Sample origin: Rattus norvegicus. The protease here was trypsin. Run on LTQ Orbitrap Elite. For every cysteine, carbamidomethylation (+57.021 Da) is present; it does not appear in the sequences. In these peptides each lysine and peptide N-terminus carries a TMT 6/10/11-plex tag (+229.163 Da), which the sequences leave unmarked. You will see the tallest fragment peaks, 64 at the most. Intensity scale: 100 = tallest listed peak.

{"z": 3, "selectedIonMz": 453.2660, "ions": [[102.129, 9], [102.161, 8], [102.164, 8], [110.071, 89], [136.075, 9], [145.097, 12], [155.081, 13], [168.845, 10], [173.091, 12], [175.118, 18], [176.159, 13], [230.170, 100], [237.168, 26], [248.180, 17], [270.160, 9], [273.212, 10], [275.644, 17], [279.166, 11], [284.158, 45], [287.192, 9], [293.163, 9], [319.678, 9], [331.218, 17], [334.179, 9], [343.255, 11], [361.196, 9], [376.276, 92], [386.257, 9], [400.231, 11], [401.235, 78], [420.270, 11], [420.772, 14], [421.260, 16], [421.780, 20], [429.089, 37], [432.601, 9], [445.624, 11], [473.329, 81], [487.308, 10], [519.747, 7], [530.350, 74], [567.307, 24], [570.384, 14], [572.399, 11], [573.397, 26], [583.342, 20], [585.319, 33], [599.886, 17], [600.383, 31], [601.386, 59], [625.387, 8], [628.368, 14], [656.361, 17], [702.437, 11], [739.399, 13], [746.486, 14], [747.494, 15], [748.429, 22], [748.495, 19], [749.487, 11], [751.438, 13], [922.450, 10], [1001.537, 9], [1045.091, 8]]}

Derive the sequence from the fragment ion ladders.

The precursor appears at m/z 453.2660 with charge 3+; its neutral mass is 1356.776 Da.

y ladder, read from the C-terminal end, beginning with water plus a proton (19.018):
y1 376.276: +357.258 = K(+229.16)
y2 473.329: +97.053 = P
y3 530.350: +57.021 = G
y4 601.386: +71.036 = A
y5 702.437: +101.051 = T
From the end of the y ladder to the whole peptide (MH+): 655.35 = an open gap

Beginning at a proton (1.007), read the b ions from the N-terminus:
b1 287.192: +286.185 = G with the terminal +229.16
b2 401.235: +114.043 = N
b4 585.319: +184.084 = a gap that fits P + S (order open)
b5 656.361: +71.042 = A

Together the steps give GN[184.084]ATAGPK, with each open stretch written as its mass.

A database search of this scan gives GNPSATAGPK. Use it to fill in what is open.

184.084: PS, 184.085 by calculation
Whole peptide: calculated 1356.777 Da, measured 1356.776.

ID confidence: 99%
What each peak is:
| m/z | ion |
|---|---|
| 230.170 | intact tag |
| 237.168 | y(2)^2 |
| 287.192 | b(1) |
| 376.276 | y(1) |
| 401.235 | b(2) |
| 473.329 | y(2) |
| 530.350 | y(3) |
| 567.307 | b(4)-H2O |
| 585.319 | b(4) |
| 601.386 | y(4) |
| 656.361 | b(5) |
| 702.437 | y(5) |
| 739.399 | b(6)-H2O |